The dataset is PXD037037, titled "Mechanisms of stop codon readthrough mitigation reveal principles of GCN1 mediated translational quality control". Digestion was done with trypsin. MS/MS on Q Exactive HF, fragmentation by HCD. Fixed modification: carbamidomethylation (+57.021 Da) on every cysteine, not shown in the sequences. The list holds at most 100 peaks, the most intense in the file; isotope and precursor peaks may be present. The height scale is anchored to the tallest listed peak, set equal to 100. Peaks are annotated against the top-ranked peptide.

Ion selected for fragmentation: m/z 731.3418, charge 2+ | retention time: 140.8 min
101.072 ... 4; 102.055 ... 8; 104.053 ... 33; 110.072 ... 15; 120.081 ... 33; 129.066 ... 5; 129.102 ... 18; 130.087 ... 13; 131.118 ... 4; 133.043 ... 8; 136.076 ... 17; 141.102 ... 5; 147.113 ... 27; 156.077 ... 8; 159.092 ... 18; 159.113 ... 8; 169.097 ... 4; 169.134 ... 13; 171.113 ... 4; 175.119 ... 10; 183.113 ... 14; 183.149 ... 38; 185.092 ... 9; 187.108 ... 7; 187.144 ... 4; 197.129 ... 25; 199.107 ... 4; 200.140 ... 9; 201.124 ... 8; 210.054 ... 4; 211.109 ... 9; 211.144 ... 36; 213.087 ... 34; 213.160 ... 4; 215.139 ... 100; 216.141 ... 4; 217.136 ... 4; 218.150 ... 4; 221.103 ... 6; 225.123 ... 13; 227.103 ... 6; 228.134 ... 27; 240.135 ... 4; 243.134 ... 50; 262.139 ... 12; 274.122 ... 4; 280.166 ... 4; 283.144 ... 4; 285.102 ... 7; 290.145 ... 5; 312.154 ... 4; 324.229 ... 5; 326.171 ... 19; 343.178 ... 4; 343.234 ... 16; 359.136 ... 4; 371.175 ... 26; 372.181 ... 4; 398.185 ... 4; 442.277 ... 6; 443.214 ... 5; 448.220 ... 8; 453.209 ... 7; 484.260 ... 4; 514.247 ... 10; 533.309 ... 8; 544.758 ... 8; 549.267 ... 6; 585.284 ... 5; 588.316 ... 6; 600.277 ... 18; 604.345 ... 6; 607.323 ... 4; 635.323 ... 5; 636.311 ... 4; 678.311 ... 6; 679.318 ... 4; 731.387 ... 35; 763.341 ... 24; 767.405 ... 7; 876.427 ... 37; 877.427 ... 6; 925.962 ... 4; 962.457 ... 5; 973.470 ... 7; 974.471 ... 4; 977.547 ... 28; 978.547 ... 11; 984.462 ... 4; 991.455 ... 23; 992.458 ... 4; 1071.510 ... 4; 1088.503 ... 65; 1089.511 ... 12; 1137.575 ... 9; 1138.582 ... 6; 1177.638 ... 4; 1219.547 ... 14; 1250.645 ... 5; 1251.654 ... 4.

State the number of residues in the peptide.
It has 11 residues.

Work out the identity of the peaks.
| m/z | ion |
|---|---|
| 290.145 | y2 |
| 453.209 | y3 |
| 600.277 | y4 |
| 763.341 | y5 |
| 876.427 | y6 |
| 991.455 | y7 |
| 1088.503 | y8 |
| 544.758 | y8++ |
| 1219.547 | y9 |
| 243.134 | b2 |
| 225.123 | b2-H2O |
| 102.055 | a1 |
| 215.139 | a2 |
| 326.171 | internal PDL |
| 104.053 | immonium M |
| 120.081 | immonium F |
| 136.076 | immonium Y |
| 216.141 | a2 M+1 |
| 877.427 | y6 M+1 |
| 992.458 | y7 M+1 |
| 1089.511 | y8 M+1 |

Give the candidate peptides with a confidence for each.
EIMPDLYFYRD
Match probability: 99%